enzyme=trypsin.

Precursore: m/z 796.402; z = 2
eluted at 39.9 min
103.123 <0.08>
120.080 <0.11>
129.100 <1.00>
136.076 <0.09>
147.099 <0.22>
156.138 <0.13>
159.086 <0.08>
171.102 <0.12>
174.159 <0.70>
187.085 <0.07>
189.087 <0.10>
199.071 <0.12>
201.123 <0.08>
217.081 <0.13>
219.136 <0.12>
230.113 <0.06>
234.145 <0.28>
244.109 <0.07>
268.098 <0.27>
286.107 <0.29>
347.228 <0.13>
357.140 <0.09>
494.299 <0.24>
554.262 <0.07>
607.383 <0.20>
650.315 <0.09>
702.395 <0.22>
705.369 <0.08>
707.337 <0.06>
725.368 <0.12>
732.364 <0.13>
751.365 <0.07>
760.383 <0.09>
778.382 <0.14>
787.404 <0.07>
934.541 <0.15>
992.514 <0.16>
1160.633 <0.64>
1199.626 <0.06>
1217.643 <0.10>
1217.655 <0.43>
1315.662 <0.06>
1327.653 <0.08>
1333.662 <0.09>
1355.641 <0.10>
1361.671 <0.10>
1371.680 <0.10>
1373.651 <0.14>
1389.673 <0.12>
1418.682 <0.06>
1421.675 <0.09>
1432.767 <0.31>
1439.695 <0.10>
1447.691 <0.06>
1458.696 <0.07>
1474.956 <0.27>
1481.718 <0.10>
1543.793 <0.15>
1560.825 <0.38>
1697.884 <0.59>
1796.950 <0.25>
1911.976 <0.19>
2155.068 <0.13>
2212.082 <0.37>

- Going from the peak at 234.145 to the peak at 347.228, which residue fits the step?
  The spacing comes out at 113.083. That corresponds to leucine or isoleucine (L/I), residue mass 113.084.

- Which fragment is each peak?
  * 234.145 = y2 +SK
* 347.228 = y3 +L
* 494.299 = y4 +F
* 607.383 = y5 +I
* 934.541 = y8 +NNV
* 1160.633 = y10 +PE
* 1217.655 = y11 +G
* 217.081 = b2 +DT
* 199.071 = b2-H2O
* 286.107 = b3-H2O
* 357.140 = b4-H2O
* 189.087 = a2
* 787.404 = p-H2O^2
* 554.262 = PENNV internal
* 120.080 = immonium F

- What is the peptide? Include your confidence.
  * DTSAGPENNVIFLSK (0.99)

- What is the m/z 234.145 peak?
  Assignment for m/z 234.145: y2, i.e. the last 2 residues (SK), charge 1+.